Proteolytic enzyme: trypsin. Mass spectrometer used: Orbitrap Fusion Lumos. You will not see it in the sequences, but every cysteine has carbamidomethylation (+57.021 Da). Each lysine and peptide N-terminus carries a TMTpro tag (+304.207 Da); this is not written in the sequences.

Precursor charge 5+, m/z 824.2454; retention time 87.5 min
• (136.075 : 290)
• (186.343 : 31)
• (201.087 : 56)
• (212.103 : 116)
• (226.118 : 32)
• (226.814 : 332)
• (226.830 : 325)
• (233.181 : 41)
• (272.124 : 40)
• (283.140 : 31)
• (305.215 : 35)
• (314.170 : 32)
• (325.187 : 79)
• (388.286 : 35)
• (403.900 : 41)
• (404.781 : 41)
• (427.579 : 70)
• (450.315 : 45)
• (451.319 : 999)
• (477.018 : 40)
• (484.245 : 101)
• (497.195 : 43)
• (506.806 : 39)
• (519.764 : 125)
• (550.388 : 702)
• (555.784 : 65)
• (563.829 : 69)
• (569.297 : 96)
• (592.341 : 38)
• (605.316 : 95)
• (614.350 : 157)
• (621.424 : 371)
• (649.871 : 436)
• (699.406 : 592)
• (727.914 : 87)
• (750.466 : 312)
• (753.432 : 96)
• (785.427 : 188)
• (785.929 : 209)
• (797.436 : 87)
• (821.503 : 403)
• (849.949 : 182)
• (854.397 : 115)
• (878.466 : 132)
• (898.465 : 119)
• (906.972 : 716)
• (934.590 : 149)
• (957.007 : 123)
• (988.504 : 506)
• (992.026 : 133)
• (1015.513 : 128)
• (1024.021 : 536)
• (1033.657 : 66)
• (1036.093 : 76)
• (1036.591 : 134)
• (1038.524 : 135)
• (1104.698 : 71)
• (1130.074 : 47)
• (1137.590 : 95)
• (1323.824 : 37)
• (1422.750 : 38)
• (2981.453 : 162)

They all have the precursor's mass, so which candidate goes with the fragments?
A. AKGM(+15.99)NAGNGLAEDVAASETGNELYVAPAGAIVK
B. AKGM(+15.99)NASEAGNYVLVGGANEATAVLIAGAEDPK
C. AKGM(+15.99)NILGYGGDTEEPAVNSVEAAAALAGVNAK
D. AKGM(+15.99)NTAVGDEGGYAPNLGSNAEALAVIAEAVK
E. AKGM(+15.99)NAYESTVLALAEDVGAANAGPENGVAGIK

It is D, AKGM(+15.99)NTAVGDEGGYAPNLGSNAEALAVIAEAVK.

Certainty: firm
Marked peaks: y1 451.319 | y2 550.388 | y3 621.424 | y4 750.466 | y5 821.503 | y6 934.590 | y7 1033.657 | y8 1104.698 | y18^2 1036.093 | b2^2 404.781 | b4^2 506.806 | b5^2 563.829 | b6^2 614.350 | b7^2 649.871 | b8^2 699.406 | b9^2 727.914 | b10^2 785.427 | b11^2 849.949 | b12^2 878.466 | b13^2 906.972 | b14^2 988.504 | b15^2 1024.021 | b13-NH3^2 898.465 | b15-NH3^2 1015.513 | internal AE 201.087 | internal PN 212.103 | internal VGD 272.124 | internal APN 283.140 | internal EAL 314.170 | internal PNL 325.187 | imm(Y) 136.075 | whole tag 305.215 | b10^2 iso1 785.929 | y18^2 iso1 1036.591